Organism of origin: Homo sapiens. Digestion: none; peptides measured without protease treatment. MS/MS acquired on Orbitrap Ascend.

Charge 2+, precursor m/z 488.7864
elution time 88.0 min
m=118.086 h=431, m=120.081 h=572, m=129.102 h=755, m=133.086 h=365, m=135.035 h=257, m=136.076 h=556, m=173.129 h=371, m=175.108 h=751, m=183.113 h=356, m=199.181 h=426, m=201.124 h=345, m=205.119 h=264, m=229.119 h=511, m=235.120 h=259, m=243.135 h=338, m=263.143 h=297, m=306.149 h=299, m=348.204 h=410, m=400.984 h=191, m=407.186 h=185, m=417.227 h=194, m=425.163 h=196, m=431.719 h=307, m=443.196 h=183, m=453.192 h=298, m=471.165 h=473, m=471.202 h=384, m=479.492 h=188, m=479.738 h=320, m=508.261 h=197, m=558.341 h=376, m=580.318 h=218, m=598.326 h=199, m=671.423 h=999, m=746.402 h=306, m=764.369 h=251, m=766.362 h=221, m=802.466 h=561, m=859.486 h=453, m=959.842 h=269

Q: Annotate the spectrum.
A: 671.423 (b(6)) | 175.108 (y(2)) | 802.466 (b(7)) | 859.486 (b(8)) | 118.086 (y(1)) | 348.204 (b(3)) | 558.341 (b(5)) | 306.149 (y(3))

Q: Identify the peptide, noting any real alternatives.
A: IPHPLIMGV (confidence 99%)

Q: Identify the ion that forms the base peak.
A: m/z 671.423 corresponds to b(6), i.e. the first 6 residues (IPHPLI), charge 1+.